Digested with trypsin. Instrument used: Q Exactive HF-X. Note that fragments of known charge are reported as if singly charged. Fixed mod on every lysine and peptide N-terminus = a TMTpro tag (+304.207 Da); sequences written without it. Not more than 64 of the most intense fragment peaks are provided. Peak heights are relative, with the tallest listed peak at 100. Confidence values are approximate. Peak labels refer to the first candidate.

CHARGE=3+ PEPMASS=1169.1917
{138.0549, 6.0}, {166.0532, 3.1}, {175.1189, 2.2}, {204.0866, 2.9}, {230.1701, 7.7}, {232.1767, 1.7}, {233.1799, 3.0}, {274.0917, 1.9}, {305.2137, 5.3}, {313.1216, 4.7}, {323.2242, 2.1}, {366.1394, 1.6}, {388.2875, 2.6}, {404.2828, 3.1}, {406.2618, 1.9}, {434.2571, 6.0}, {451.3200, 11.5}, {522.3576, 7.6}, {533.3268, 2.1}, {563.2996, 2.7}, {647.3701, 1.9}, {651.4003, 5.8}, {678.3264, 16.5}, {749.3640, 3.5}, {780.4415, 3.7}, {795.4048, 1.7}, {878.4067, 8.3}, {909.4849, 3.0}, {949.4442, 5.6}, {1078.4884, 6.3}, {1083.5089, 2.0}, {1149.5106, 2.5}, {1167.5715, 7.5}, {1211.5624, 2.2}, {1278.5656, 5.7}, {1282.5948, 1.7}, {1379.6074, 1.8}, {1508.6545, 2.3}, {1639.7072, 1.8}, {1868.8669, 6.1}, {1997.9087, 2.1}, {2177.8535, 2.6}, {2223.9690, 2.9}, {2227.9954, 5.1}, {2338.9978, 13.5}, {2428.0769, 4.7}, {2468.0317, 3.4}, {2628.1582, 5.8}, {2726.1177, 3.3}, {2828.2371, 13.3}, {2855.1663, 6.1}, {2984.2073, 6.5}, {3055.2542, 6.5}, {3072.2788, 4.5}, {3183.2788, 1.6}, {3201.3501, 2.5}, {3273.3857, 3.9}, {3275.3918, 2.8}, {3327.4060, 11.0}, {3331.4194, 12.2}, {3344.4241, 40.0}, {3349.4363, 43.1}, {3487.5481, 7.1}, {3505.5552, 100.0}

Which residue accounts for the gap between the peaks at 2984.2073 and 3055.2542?
Between the peaks lies a gap of 71.0469, matching alanine (A), for which the residue mass is 71.0371.

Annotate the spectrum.
* 451.32 = y1 +K
* 522.36 = y2 +A
* 651.40 = y3 +E
* 780.44 = y4 +E
* 909.48 = y5 +E
* 1167.57 = y7 +EE
* 1282.59 = y8 +D
* 1868.87 = y13
* 1997.91 = y14 +E
* 2228.00 = y16 +TE
* 2428.08 = y18 +AE
* 2628.16 = y20 +AE
* 2828.24 = y22 +AE
* 434.26 = b1 +E
* 563.30 = b2 +E
* 678.33 = b3 +D
* 749.36 = b4 +A
* 878.41 = b5 +E
* 949.44 = b6 +A
* 1078.49 = b7 +E
* 1278.57 = b9 +AE
* 1379.61 = b10 +T
* 1508.65 = b11 +E
* 2223.97 = b17
* 2339.00 = b18 +D
* 2468.03 = b19 +E
* 2726.12 = b21 +EE
* 2855.17 = b22 +E
* 2984.21 = b23 +E
* 3055.25 = b24 +A
* 406.26 = a1
* 3505.56 = p
* 305.21 = whole tag

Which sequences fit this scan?
EEDAEAEAETEETRAEEDEEEEEAK, 0.99

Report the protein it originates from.
Troponin T, cardiac muscle (TNNT2, P45379), residues 39 to 63.

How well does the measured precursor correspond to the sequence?
By calculation the m/z is 1169.1913, which means an error of +0.3 ppm.

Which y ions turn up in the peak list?
y1, y2, y3, y4, y5, y7, y8, y13, y14, y16, y18, y20 and y22.

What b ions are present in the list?
b1, b2, b3, b4, b5, b6, b7, b9, b10, b11, b17, b18, b19, b21, b22, b23 and b24.